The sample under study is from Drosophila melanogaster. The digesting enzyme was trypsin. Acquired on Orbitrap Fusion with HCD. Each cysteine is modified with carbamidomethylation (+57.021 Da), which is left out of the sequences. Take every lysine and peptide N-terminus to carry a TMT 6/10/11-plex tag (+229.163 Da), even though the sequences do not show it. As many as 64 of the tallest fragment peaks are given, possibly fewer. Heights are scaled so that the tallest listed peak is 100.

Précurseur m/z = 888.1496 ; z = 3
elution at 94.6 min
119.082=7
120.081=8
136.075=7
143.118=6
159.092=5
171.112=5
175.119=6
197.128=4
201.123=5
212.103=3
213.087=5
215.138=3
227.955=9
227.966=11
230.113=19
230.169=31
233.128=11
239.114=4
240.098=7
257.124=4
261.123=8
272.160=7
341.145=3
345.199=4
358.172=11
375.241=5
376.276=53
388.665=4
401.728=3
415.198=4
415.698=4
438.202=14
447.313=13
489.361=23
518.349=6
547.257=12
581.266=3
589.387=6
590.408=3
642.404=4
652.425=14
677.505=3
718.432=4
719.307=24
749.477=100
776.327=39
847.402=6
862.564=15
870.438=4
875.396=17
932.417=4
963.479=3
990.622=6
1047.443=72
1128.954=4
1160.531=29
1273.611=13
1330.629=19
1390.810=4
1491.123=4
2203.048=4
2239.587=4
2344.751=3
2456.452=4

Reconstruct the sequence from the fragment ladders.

The precursor's neutral mass is 2661.427 Da, given m/z 888.1496 and charge 3+.

y ladder as read from the C-terminus, with water plus a proton (19.018) as the base:
y1 376.276: +357.258 = K(+229.16)
y2 489.361: +113.085 = L/I
y3 652.425: +163.064 = Y
y4 749.477: +97.052 = P
y5 862.564: +113.087 = L/I
y6 990.622: +128.058 = Q
From the last y ion up to MH+: 1671.81 = a stretch that the mass alone does not identify

b series (read from the N-terminus; start 1.007, a proton):
b1 345.199: +344.192 = D with the terminal +229.16
b3 547.257: +202.058 = a gap that could be A + M, or D + S
b5 719.307: +172.050 = a gap that could be D + G
b6 776.327: +57.020 = G
b7 875.396: +99.069 = V
b8 932.417: +57.021 = G
b9 1047.443: +115.026 = D
b10 1160.531: +113.088 = L/I
b11 1273.611: +113.080 = L/I
b12 1330.629: +57.018 = G

Across the two ladders, b 1330.629 to the complement of y 990.622: 342.19 = a gap that could be R + W

These singly charged ions give only part of the sequence: D(202.058 Da)(172.050 Da)GVGDLLG(342.19 Da)QLPYLK. L is written for L/I.

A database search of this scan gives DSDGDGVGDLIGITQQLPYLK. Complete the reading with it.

202.058 = SD (calculated 202.059)
172.050 = GD (calculated 172.048)
342.19 = ITQ (calculated 342.190)
Whole peptide: calculated 2661.427 Da, measured 2661.427.

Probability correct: 99%
Fragment matches:
136.08 imm. Y
143.12 int. IG-CO
171.11 int. IG
197.13 int. IT-H2O
212.10 int. TQ-H2O
215.14 int. IT
230.11 int. TQ
230.17 tag ion
233.13 int. PY-CO
257.12 int. QQ
261.12 int. PY
272.16 int. GIT
345.20 b1
358.17 int. TQQ
375.24 y4++
376.28 y1
489.36 y2
547.26 b3
652.43 y3
719.31 b5
749.48 y4
776.33 b6
847.40 a7
862.56 y5
875.40 b7
932.42 b8
990.62 y6
1047.44 b9
1160.53 b10
1273.61 b11
1330.63 b12